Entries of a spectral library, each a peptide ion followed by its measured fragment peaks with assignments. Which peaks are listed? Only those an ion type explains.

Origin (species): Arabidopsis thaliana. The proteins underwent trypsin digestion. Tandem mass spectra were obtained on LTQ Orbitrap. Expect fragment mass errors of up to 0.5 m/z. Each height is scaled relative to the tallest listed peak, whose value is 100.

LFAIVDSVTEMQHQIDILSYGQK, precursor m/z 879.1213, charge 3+
332.22 9 y3 or b3
582.15 9 y5
651.59 11 y11²⁺
695.31 18 y6
781.16 8 y13²⁺
800.83 12 b14²⁺
845.37 29 b8 or y14²⁺
896.23 6 y15²⁺
945.48 25 y16²⁺
989.44 22 y17²⁺
1027.78 15 b18²⁺
1046.76 45 y18²⁺
1096.25 100 y19²⁺
1152.99 18 y20²⁺ or b20²⁺
1188.15 67 y21²⁺
1245.42 15 b22²⁺
Posterior probability: 0.99

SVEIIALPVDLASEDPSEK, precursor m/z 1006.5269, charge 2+
298.18 3 b3-H2O
411.23 3 b4-H2O
429.22 4 b4
460.44 7 y4
524.23 6 b5-H2O
575.39 8 y5
595.19 15 y11²⁺ or b6-H2O
613.32 7 b6
708.34 10 b7-H2O
726.42 18 b7
727.45 8 b7 isotope
791.55 8 y7
913.56 6 y17²⁺
922.63 3 b9
1090.56 3 y10
1221.77 4 b12
1286.67 100 y12
1287.74 37 y12 isotope
1399.71 16 y13
1400.68 4 y13 isotope
1437.89 9 b14
1470.83 15 y14
1552.73 6 b15
1553.79 3 b15 isotope
1696.89 3 y16
Posterior probability: 0.99